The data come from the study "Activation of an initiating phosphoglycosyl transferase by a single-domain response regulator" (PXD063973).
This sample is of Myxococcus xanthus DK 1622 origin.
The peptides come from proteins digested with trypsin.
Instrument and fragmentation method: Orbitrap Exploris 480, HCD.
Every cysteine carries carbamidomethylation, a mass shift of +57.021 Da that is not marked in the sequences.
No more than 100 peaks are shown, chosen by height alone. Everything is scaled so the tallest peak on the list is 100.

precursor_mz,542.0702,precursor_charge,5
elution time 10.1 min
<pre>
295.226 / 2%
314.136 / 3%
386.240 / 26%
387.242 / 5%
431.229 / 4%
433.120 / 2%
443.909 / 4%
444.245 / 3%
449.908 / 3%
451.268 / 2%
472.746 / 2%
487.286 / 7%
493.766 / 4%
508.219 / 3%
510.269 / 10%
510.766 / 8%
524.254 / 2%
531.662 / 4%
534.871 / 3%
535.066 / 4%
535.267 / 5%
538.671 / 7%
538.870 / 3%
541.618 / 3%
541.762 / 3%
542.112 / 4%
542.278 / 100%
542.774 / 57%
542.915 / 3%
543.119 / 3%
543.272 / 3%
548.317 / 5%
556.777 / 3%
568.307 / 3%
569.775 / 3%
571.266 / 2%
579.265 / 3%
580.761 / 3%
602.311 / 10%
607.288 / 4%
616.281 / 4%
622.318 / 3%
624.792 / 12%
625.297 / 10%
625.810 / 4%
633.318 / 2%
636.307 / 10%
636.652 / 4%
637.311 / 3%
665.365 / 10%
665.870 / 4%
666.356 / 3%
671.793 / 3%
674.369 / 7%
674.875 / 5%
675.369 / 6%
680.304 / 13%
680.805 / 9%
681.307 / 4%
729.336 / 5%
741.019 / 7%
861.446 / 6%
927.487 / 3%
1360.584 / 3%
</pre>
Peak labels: y4 = 386.240, y5 +T = 487.286, y6 +D = 602.311, y14++ = 674.369, y14+++ = 449.908, b4 = 433.120, b11++ = 580.761, b12++ +A = 616.281, b13++ +Q = 680.304, b19+++ = 636.307, y12-H2O++ = 568.307, y14-H2O++ = 665.365, b13-NH3++ = 671.793, prec-NH3^5 = 538.671, int(PTD) = 314.136, int(PPKGA) = 451.268, int(PPPKGA) = 548.317, y4 M+1 = 387.242, prec-NH3^5 M+1 = 538.870, y14-H2O++ M+1 = 665.870, y14++ M+1 = 674.875, b13++ M+1 = 680.805, b13++ M+2 = 681.307
Sequences that fit:
1) SDN[Deamidated]DTKKPTGDAQPPPKGAPTDTPAAK - fair